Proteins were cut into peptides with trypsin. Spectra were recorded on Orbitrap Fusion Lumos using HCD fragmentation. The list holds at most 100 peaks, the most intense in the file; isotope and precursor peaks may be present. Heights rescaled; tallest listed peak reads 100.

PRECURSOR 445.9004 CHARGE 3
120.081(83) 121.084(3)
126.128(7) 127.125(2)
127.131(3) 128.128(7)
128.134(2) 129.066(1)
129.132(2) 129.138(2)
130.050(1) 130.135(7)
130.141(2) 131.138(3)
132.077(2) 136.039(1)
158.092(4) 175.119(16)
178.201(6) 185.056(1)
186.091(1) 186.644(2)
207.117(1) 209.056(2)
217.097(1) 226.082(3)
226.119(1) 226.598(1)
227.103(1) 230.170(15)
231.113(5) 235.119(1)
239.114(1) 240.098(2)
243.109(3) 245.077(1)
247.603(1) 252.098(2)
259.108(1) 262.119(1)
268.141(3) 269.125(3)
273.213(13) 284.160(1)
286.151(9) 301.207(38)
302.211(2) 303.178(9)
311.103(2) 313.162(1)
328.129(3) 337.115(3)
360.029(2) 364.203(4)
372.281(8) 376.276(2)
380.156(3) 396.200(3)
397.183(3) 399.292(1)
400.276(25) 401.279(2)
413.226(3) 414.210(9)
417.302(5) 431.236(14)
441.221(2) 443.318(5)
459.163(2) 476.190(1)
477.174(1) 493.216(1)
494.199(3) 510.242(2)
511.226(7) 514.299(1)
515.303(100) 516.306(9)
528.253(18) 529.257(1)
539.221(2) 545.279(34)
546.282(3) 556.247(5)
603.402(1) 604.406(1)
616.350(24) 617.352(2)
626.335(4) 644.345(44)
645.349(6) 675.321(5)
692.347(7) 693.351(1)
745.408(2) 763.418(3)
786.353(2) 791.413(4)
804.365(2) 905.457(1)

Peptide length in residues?
The peptide is 9 residues long.

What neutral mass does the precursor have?
With 1.00728 as the proton mass, (m/z − 1.00728) × 3 = 1334.679 Da.

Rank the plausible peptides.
{"(+229.16)-AVDEFNQQR": 0.99}

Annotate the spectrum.
515.303: b(3); 120.081: immonium F; 644.345: b(4); 301.207: b(1); 545.279: y(4); 400.276: b(2); 616.350: a(4); 528.253: y(4)-NH3; 175.119: y(1); 230.170: whole tag; 431.236: y(3); 273.213: a(1); 286.151: y(2)-NH3; 414.210: y(3)-NH3; 303.178: y(2); 516.306: b(3) isotope; 372.281: a(2); 126.128: tag reporter; 692.347: y(5); 130.135: tag reporter; 128.128: tag reporter; 645.349: b(4) isotope; 675.321: y(5)-NH3; 626.335: b(4)-H2O; 158.092: y(1)-NH3; 791.413: b(5); 243.109: int(NQ); 763.418: a(5); 131.138: tag reporter; 127.131: tag reporter; 413.226: y(3)-H2O; 121.084: immonium F isotope; 546.282: y(4) isotope; 130.141: tag reporter; 129.132: tag reporter; 617.352: a(4) isotope; 129.138: tag reporter; 804.365: y(6)-NH3; 401.279: b(2) isotope; 128.134: tag reporter; 127.125: tag reporter; 302.211: b(1) isotope; 262.119: int(FN); 693.351: y(5) isotope; 245.077: int(DE); 529.257: y(4)-NH3 isotope; 905.457: b(6)

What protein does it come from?
Aldehyde oxidase 3 (Aox3, G3X982), residues 988 to 996.

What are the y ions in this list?
y1, y2, y3, y4 and y5.

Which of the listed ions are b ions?
b1, b2, b3, b4, b5 and b6.